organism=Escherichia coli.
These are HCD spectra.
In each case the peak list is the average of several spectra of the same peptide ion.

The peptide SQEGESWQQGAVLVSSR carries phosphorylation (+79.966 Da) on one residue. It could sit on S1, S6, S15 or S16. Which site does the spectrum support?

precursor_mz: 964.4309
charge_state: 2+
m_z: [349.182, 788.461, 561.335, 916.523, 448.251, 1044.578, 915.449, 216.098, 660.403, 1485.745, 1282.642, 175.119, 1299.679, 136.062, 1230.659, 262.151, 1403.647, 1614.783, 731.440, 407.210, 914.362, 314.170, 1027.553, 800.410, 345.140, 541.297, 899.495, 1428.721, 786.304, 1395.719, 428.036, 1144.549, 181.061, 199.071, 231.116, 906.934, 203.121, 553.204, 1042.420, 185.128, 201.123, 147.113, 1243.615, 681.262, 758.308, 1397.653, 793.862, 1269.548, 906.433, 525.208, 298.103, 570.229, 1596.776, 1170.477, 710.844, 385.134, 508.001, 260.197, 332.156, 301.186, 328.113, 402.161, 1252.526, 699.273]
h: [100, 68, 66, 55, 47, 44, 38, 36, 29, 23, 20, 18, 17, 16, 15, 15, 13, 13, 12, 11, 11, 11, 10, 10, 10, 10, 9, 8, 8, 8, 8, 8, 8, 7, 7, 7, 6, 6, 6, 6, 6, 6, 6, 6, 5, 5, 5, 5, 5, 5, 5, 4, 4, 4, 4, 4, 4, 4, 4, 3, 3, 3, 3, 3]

The peptide is SQEGES[+79.9663]WQQGAVLVSSR, with the modification on S6. The modification must be on S6, not on S1, to fit b2 at 216.098, b3 at 345.140 and y12 at 1397.653. The assignment to S6 agrees with y3 at 349.182, y5 at 561.335 and y8 at 788.461, while the assignment to S15 does not. Putting the modification on S6 matches y3 at 349.182, y5 at 561.335 and y8 at 788.461; putting it on S16 does not.

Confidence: 99%
Ion assignments:
* 175.119 = y1
* 199.071 = b2-NH3
* 216.098 = b2
* 262.151 = y2
* 328.113 = b3-NH3
* 332.156 = y3-NH3
* 345.140 = b3
* 349.182 = y3
* 385.134 = b4-NH3
* 402.161 = b4
* 448.251 = y4
* 561.335 = y5
* 660.403 = y6
* 731.440 = y7
* 786.304 = b7-H3PO4
* 788.461 = y8
* 899.495 = y9-NH3
* 914.362 = b8-H3PO4
* 915.449 = precursor-H3PO4^2
* 916.523 = y9
* 1027.553 = y10-NH3
* 1042.420 = b9-H3PO4
* 1044.578 = y10
* 1170.477 = b11-H3PO4
* 1230.659 = y11
* 1269.548 = b12-H3PO4
* 1299.679 = y12-H3PO4
* 1397.653 = y12
* 1428.721 = y13-H3PO4
* 1485.745 = y14-H3PO4
* 1614.783 = y15-H3PO4